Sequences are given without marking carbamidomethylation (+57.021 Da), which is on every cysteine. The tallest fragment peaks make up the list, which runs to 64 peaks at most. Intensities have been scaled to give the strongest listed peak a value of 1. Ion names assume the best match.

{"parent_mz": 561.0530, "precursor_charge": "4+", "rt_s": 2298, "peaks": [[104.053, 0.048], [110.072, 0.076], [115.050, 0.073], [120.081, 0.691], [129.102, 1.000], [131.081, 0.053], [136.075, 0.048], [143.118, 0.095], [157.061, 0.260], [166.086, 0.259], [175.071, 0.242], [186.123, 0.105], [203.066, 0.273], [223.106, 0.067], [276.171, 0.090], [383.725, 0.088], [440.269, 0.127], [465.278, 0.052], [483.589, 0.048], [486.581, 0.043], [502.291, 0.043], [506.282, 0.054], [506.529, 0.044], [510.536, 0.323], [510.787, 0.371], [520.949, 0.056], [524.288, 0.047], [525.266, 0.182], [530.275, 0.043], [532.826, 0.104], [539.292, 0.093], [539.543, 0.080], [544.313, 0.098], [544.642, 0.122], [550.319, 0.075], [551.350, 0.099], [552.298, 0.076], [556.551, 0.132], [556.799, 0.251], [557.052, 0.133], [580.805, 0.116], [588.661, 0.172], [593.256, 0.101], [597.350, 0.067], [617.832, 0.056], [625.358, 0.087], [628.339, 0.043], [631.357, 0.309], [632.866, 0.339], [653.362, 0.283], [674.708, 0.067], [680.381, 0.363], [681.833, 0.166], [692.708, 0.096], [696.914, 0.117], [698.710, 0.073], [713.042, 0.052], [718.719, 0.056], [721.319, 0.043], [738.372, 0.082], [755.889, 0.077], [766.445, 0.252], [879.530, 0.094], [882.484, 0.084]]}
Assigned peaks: immonium F at 120.081 | y(1) at 166.086 | a(2) at 175.071 | internal GK at 186.123 | b(2) at 203.066 | y(2) at 223.106 | internal FK at 276.171 | y(7)²⁺ at 383.725 | y(8)²⁺ at 440.269 | y(18)⁴⁺ at 510.536 | y(18)⁴⁺ M+1 at 510.787 | y(5) at 525.266 | y(10)²⁺ at 532.826 | y(19)⁴⁺ at 539.292 | y(19)⁴⁺ M+1 at 539.543 | y(15)³⁺ at 550.319 | prec-H2O⁴⁺ at 556.551 | prec-NH3⁴⁺ at 556.799 | prec-NH3⁴⁺ M+1 at 557.052 | y(16)³⁺ at 588.661 | b(5) at 593.256 | y(11)²⁺ at 597.350 | y(17)³⁺ at 631.357 | y(12)²⁺ at 632.866 | y(6) at 653.362 | y(18)³⁺ at 680.381 | b(12)²⁺ at 681.833 | b(19)³⁺ at 692.708 | y(13)²⁺ at 696.914 | y(19)³⁺ at 718.719 | b(6) at 721.319 | b(13)²⁺ at 738.372 | y(7) at 766.445 | y(8) at 879.530 | y(16)²⁺ at 882.484
Leading candidate: SDFKDQQKAEGKIIKKSSGF
ID confidence: 99%
Could also be: none found
Elemental formula: C99H161N27O32 | Monoisotopic mass: 2240.1801 Da | Precursor mass error: +1.2 ppm | Explained intensity: 67% | Bond coverage: 16 of 19 | Taxon: Homo sapiens | Neutral mass: 2240.183 Da | Stretches of unproven order: G11-K12, K16-S18

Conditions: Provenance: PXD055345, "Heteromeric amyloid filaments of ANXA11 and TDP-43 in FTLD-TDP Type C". Species: Homo sapiens. For digestion, chymotrypsin was used. Spectra were recorded on Q Exactive Plus using HCD fragmentation.